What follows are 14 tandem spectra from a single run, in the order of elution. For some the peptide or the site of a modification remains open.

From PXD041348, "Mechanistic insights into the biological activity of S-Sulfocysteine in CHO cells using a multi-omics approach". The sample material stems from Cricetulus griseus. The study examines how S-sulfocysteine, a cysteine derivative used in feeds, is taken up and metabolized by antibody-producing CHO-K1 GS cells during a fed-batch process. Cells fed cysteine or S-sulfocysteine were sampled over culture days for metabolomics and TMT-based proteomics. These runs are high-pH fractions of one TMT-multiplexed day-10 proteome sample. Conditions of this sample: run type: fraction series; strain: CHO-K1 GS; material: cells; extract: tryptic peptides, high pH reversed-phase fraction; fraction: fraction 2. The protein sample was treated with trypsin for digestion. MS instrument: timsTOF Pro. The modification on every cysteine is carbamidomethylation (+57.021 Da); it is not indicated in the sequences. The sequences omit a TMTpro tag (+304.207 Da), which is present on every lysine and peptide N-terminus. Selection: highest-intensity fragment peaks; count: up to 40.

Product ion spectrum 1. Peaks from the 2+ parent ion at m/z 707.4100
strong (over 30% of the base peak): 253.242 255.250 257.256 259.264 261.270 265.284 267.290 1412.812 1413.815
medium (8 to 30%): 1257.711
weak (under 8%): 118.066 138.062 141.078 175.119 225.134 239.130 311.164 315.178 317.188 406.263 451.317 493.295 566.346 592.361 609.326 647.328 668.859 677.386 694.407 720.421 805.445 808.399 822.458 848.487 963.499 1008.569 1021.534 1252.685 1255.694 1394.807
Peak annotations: 406.263 is b1, 451.317 is y1, 493.295 is b2, 566.346 is y2, 592.361 is b3, 677.386 is y3-NH3, 694.407 is y3, 720.421 is b4, 805.445 is y4-NH3, 822.458 is y4, 848.487 is b5, 963.499 is b6, 1008.569 is y6, 1413.815 is precursor
Peptide: TSVQQDK
Conf.: good, 90%
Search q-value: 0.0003; Order not fixed by the main ion series: none

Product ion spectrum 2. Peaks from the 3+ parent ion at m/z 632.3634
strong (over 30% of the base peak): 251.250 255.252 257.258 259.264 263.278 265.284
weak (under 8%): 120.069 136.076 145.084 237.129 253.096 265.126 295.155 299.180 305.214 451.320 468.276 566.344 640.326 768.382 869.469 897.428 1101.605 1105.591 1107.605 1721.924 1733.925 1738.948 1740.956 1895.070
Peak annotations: 136.076 is imm Y, 305.214 is whole tag, 451.320 is y1, 468.276 is b1, 566.344 is y2, 640.326 is b3, 768.382 is b4, 897.428 is b5, 1895.070 is precursor
Peptide: YGDQEKDK
Conf.: good, 90%
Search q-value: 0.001; Order not fixed by the main ion series: G2-D3

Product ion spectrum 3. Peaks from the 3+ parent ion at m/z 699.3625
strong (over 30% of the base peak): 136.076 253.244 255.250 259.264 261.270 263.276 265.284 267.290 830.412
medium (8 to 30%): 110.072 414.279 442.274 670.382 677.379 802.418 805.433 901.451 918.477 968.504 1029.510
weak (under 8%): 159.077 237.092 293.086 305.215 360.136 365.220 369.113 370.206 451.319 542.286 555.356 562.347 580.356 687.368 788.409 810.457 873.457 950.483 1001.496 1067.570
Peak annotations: 110.072 is imm H, 136.076 is imm Y, 305.215 is whole tag, 360.136 is internal CAQ, 414.279 is a1, 442.274 is b1, 451.319 is y1, 555.356 is b2, 562.347 is y2-H2O, 580.356 is y2, 670.382 is b3, 677.379 is y3, 788.409 is y4-NH3, 802.418 is a4, 805.433 is y4, 830.412 is b4, 873.457 is a5, 901.451 is b5, 950.483 is y5-H2O, 968.504 is y5, 1029.510 is b6, 1067.570 is y6
Peptide: HIDCAQVYQN[-17.0265]EK
Conf.: fair, 65%
Other possibilities: HIDCAQVYQ[-17.0265]NEK (speculative, 10%); something unlisted (speculative, 25%)
These differ only in where the modification sits.

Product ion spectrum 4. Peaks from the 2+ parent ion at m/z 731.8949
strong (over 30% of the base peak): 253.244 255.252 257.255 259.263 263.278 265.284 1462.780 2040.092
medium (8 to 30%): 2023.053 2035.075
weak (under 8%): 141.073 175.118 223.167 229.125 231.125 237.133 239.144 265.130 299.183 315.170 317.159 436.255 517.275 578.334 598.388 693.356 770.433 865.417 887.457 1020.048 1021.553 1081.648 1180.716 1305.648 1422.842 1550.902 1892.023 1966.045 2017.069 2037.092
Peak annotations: 436.255 is b1, 578.334 is b3, 598.388 is y2, 693.356 is b4, 770.433 is y4, 865.417 is b6, 1462.780 is precursor
Peptide: MAADGDFK
Conf.: tentative, 40%
Other possibilities: something unlisted (tentative, 60%)

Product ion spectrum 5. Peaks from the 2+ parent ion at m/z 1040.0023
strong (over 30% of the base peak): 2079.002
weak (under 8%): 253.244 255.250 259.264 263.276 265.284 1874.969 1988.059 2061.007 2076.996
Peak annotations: 2079.002 is precursor
Peptide: SCGAGTVTEVTDYTTGR
Conf.: tentative, 60%
Other possibilities: something unlisted (tentative, 40%)

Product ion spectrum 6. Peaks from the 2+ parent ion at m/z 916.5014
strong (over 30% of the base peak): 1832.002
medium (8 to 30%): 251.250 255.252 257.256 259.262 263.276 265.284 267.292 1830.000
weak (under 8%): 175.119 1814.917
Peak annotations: 175.119 is y1, 1832.002 is precursor
Peptide: AVEGVCPQTQAVLR
Conf.: tentative, 60%
Other possibilities: something unlisted (tentative, 40%)

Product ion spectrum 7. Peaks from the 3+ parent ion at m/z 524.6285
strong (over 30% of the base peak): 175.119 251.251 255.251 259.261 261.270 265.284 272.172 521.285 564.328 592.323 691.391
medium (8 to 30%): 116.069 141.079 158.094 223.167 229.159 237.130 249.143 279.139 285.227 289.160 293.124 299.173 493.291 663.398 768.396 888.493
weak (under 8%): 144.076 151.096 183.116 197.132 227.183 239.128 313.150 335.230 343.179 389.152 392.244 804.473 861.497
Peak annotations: 158.094 is y1-NH3, 175.119 is y1, 272.172 is y2, 392.244 is b1, 493.291 is a2, 521.285 is b2, 564.328 is a3, 592.323 is b3, 663.398 is a4, 691.391 is b4, 768.396 is y7, 804.473 is b5, 861.497 is b6
Peptide: SEAVLGLNPDPR
Conf.: firm, 99%
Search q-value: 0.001; Order not fixed by the main ion series: L7-D10

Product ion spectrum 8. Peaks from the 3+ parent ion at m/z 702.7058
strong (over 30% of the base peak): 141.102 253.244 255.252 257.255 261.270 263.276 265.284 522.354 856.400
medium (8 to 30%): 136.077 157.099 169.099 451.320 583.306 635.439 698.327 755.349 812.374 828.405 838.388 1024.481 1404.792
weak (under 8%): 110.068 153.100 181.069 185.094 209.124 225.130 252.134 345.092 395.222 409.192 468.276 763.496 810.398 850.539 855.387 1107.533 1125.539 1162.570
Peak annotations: 136.077 is imm Y, 451.320 is y1, 468.276 is b1, 522.354 is y2, 583.306 is b2, 635.439 is y3, 698.327 is b3, 755.349 is b4, 763.496 is y4, 828.405 is a5, 838.388 is b5-H2O, 850.539 is y5, 856.400 is b5, 1024.481 is b7, 1107.533 is b8-H2O, 1125.539 is b8
Peptide: YDDGTPATMSQIAK
Conf.: firm, 99%
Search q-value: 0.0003; Order not fixed by the main ion series: P6-A7

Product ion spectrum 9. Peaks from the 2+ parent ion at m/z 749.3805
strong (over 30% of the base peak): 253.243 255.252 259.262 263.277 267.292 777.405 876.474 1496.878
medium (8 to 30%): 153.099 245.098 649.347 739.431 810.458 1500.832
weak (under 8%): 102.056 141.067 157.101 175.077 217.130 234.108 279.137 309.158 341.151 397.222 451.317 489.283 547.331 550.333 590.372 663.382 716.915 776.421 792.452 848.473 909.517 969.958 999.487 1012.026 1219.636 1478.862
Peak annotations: 279.137 is y2, 649.347 is b3, 777.405 is b4, 848.473 is a5, 876.474 is b5, 1219.636 is b8
Peptide: QDTQVPM[+15.9949]VPY
Conf.: speculative, 25%
Other possibilities: something unlisted (fair, 75%)

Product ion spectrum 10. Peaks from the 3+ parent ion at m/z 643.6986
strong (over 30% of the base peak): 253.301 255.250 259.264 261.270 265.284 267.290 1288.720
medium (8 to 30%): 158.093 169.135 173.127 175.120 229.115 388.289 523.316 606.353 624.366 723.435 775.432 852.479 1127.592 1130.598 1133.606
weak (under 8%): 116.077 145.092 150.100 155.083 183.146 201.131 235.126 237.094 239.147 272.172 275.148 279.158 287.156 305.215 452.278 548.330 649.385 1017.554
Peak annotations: 305.215 is whole tag, 452.278 is b1, 523.316 is b2, 606.353 is b3-H2O, 624.366 is b3, 723.435 is b4, 852.479 is b5
Peptide: FATVEVTDKPVD
Conf.: fair, 70%
Other possibilities: something unlisted (speculative, 30%)

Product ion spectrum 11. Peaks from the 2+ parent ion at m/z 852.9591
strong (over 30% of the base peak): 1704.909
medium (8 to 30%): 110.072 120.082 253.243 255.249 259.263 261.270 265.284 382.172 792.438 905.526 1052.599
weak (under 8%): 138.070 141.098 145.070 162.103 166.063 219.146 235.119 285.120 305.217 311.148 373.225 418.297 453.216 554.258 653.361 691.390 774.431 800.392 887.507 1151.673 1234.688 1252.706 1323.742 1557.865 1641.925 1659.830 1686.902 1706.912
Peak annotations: 110.072 is imm H, 120.082 is imm F, 285.120 is y2, 305.217 is whole tag, 382.172 is y3, 418.297 is b1, 453.216 is y4, 554.258 is y5, 691.390 is b4, 774.431 is b5-H2O, 792.438 is b5, 800.392 is y7, 887.507 is b6-H2O, 905.526 is b6, 1052.599 is b7, 1151.673 is b8, 1234.688 is b9-H2O, 1252.706 is b9, 1323.742 is b10, 1557.865 is b12, 1704.909 is precursor
Peptide: ISGETIFVTAPHE
Conf.: firm, 99%
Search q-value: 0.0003; Order not fixed by the main ion series: S2-E4

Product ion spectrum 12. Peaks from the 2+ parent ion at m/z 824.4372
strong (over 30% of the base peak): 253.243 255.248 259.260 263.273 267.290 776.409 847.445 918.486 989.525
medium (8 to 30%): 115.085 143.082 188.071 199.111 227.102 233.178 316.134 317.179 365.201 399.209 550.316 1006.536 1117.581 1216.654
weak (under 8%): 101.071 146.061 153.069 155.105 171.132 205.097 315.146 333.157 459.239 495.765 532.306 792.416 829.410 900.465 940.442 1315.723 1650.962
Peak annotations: 101.071 is imm Q, 115.085 is internal AA-CO, 143.082 is internal AA, 205.097 is y1, 227.102 is internal PE, 315.146 is y2-H2O, 316.134 is y2-NH3, 333.157 is y2, 532.306 is b3-H2O, 550.316 is b3, 776.409 is b5, 847.445 is b6, 900.465 is b7-H2O, 918.486 is b7, 989.525 is b8, 1117.581 is b9, 1216.654 is b10, 1315.723 is b11
Peptide: GSTPEAAAQVVQW
Conf.: firm, 99%
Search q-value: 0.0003; Order not fixed by the main ion series: G1-T3, P4-E5

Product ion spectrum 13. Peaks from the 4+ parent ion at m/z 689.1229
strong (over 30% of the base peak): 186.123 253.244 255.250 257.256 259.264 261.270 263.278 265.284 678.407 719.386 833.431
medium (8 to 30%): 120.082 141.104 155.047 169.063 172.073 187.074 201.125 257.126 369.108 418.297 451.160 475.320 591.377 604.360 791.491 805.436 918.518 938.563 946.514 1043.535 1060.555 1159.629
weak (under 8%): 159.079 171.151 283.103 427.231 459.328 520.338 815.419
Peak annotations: 120.082 is imm F, 418.297 is b1, 475.320 is b2, 520.338 is y2, 591.377 is y3, 604.360 is b3, 678.407 is y4, 719.386 is b4, 791.491 is y5, 805.436 is a5, 815.419 is b5-H2O, 833.431 is b5, 918.518 is a6, 938.563 is y6, 946.514 is b6, 1043.535 is b7-NH3, 1060.555 is b7, 1159.629 is b8
Peptide: LGEDNINVVEGNEQFISAS[-18.0106]K
Conf.: good, 90%
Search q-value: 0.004; Order not fixed by the main ion series: V9-Q14, S19-K20

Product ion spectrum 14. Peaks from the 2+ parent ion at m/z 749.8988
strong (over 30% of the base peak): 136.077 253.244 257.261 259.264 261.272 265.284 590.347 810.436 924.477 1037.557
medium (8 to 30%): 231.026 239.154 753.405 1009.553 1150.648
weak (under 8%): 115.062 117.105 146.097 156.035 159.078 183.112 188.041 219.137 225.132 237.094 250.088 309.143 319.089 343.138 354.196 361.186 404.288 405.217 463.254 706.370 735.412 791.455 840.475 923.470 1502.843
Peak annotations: 136.077 is imm Y, 250.088 is y2, 404.288 is b1, 590.347 is b3, 735.412 is b4-H2O, 753.405 is b4, 810.436 is b5, 924.477 is b6, 1037.557 is b7, 1150.648 is b8
Peptide: VDAYGNLLVCA
Conf.: firm, 99%
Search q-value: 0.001; Order not fixed by the main ion series: D2-A3, C10-A11